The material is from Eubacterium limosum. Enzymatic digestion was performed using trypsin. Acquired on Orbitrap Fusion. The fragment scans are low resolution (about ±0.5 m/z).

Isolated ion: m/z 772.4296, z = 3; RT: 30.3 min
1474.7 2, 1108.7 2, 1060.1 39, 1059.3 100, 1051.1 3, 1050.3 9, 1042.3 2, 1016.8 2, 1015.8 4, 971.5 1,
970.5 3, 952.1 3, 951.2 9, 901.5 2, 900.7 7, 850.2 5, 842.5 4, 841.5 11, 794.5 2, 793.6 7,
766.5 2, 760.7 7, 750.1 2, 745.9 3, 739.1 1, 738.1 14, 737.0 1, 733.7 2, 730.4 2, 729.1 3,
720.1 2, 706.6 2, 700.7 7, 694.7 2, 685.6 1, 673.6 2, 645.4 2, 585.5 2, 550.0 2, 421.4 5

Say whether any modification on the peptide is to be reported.
No, none to report.

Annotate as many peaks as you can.
841.5: y8+, 421.4: y8++, 970.5: y9+ +E, 750.1: y14++, 793.6: y15++ +S, 850.2: y16++ +L, 900.7: y17++ +T, 951.2: y18++ +T, 1015.8: y19++ +E, 1059.3: y20++ +S, 1108.7: y21++ +V, 730.4: b7+, 673.6: b13++, 1474.7: b14+ +E, 738.1: b14++, 1050.3: y20-H2O++, 729.1: b14-H2O++, 842.5: y8+ isotope, 971.5: y9+ isotope

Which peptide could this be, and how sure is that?
1) VVSETTLSETVAKEPVAQIVSK (99%)

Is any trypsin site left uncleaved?
1 found, after K13.

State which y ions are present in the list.
y8, y9, y14, y15, y16, y17, y18, y19, y20 and y21.